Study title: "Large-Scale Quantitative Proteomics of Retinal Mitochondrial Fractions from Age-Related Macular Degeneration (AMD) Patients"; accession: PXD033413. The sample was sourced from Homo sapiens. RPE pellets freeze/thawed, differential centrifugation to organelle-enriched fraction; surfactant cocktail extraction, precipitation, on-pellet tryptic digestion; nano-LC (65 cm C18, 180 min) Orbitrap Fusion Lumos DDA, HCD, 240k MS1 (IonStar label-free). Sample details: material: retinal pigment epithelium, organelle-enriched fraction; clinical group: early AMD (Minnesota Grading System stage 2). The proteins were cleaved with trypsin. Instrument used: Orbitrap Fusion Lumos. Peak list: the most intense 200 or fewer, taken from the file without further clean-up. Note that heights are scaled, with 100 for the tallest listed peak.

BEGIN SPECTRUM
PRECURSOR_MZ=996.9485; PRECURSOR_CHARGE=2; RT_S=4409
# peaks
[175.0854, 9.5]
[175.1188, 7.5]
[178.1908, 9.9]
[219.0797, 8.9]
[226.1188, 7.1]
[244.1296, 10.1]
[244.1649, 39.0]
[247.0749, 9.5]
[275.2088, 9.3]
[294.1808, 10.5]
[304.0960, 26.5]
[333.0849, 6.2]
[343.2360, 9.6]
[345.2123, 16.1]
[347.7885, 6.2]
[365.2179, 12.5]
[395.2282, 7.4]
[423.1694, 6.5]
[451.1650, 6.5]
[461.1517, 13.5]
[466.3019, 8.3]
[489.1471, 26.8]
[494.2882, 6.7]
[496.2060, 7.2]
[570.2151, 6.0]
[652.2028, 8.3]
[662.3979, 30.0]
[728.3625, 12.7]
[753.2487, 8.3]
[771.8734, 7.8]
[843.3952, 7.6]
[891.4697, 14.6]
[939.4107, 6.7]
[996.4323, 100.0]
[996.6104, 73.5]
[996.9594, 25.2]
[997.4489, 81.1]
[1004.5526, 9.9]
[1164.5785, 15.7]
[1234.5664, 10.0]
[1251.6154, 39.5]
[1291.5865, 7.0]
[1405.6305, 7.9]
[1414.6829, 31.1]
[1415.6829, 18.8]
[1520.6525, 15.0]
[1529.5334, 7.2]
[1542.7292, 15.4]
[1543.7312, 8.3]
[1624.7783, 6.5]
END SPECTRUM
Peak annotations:
343.24 y(3) +PVK
662.40 y(5) +YR
891.47 y(7) +ND
1004.55 y(8) +I
1164.58 y(9) +C(cam)
1251.62 y(10) +S
1414.68 y(11) +Y
1542.73 y(12) +Q
771.87 y(12)++
247.07 b(2) +DM
304.10 b(3) +G
451.17 b(4) +F
219.08 a(2)
423.17 a(4)
1415.68 y(11) 13C
1543.73 y(12) 13C
Candidates: {"DMGFQYSC(cam)INDYRPVK": "99%"}
Formula: C87H129N23O27S2 | Mass error: -2.3 ppm | Cleavages seen: 10 of 15 | Organism: Homo sapiens | Measured neutral mass: 1991.882 Da | Order not shown by the fragments: D1-M2, N10-D11, Y12-R13, P14-K16